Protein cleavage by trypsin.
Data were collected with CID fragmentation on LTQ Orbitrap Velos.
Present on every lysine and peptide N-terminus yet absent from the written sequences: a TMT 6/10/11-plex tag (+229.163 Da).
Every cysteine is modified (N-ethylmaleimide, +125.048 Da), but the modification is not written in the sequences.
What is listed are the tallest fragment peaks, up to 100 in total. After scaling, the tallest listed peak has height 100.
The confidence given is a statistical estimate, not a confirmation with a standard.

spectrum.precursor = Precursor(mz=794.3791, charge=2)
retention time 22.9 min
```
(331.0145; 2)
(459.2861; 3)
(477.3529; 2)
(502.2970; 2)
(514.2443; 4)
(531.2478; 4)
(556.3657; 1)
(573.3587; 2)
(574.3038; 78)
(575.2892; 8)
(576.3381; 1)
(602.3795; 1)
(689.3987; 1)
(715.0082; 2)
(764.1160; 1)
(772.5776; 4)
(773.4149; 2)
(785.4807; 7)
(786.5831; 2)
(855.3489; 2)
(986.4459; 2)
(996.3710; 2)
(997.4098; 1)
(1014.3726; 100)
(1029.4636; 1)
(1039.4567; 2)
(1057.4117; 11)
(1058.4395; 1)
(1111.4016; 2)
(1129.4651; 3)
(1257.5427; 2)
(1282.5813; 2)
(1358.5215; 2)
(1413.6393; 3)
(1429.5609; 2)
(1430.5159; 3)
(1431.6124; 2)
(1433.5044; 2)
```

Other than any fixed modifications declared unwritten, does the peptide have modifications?
Negative.

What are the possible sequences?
{"TQDPCSAPQMR": 0.99}

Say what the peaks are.
b_3 = 574.3038; y_4-NH3 = 514.2443; b_2 = 459.2861; b_10 = 1413.6393; y_9 = 1129.4651; y_10 = 1257.5427; b_9 = 1282.5813; b_7-H2O = 1039.4567; b_6 = 986.4459; y_8-NH3 = 997.4098

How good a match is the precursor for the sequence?
The theoretical value, m/z 794.3765, yields a relative error of +3.3 ppm.